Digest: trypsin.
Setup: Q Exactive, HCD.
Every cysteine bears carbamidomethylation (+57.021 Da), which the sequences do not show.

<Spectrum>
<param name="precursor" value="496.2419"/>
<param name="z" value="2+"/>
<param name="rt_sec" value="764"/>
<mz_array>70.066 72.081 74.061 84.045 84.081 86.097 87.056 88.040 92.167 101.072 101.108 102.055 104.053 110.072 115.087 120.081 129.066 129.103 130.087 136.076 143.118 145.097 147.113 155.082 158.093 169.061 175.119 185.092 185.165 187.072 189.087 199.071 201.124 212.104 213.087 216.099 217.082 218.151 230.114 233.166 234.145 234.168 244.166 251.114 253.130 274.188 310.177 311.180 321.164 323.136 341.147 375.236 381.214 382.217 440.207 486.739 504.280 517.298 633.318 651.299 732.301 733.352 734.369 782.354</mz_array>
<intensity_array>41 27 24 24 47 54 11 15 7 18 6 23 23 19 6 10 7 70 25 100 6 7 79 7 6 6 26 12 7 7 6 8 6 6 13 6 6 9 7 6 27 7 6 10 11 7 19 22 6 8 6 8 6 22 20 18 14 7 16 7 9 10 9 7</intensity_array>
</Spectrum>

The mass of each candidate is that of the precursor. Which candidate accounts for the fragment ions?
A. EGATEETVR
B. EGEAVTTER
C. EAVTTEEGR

Candidate A.

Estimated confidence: 0.99
Identified fragments: 72.081 (Imm-V); 74.061 (Imm-T); 84.045 (Imm-E-H2O); 102.055 (a1); 158.093 (y1-NH3); 169.061 (b2-H2O); 175.119 (y1); 187.072 (b2); 230.114 (a3); 274.188 (y2); 341.147 (b4-H2O); 375.236 (y3); 504.280 (y4); 633.318 (y5); 734.369 (y6)